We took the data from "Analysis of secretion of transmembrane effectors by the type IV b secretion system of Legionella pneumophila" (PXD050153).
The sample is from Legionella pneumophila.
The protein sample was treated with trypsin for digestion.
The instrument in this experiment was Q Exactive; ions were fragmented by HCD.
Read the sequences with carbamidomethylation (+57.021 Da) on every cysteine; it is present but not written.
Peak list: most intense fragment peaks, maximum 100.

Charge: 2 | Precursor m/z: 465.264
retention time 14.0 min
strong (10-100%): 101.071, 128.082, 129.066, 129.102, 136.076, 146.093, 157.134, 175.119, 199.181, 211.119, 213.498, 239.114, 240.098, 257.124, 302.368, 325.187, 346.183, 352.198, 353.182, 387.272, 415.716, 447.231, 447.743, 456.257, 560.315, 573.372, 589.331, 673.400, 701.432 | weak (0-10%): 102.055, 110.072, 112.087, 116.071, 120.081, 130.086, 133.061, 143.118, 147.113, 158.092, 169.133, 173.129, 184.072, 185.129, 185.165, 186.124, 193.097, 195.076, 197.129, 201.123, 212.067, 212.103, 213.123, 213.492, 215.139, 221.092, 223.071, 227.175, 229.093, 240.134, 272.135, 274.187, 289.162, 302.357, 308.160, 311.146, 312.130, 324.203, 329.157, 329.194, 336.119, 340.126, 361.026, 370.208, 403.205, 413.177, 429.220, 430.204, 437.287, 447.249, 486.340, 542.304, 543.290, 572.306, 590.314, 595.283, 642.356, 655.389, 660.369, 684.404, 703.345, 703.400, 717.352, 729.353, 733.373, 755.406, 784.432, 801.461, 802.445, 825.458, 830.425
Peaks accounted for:
- a1, 101.07
- Imm-R-NH3, 112.09
- y1-NH3, 158.09
- y1, 175.12
- internal LT-H2O, 197.13
- internal LL-CO, 199.18
- internal LT, 215.14
- internal LL, 227.18
- b2-H2O, 239.11
- b2-NH3, 240.10
- b2, 257.12
- y2-NH3, 272.14
- y2, 289.16
- y3-NH3, 329.16
- y3, 346.18
- b3-H2O, 352.20
- b3-NH3, 353.18
- b3, 370.21
- y4-H2O, 429.22
- y4-NH3, 430.20
- y4, 447.23
- precursor-H2O^2, 456.26
- y5-H2O, 542.30
- y5-NH3, 543.29
- y5, 560.32
- y6-H2O, 655.39
- y6, 673.40
- b7, 755.41
- y7-NH3, 784.43
- y7, 801.46
Proposed peptide: QQLLTGNR (0.99)
Mods: none
Formula: C38H68N14O13
Calculated mass: 928.5090 Da
Share of listed intensity explained: 58%
Backbone bonds with an ion: 7 of 7
Protein: UDP-N-acetylglucosamine--N-acetylmuramyl-(pentapeptide) pyrophosphoryl-undecaprenol N-acetylglucosamine transferase (murG, Q5ZXC4)
Organism: Legionella pneumophila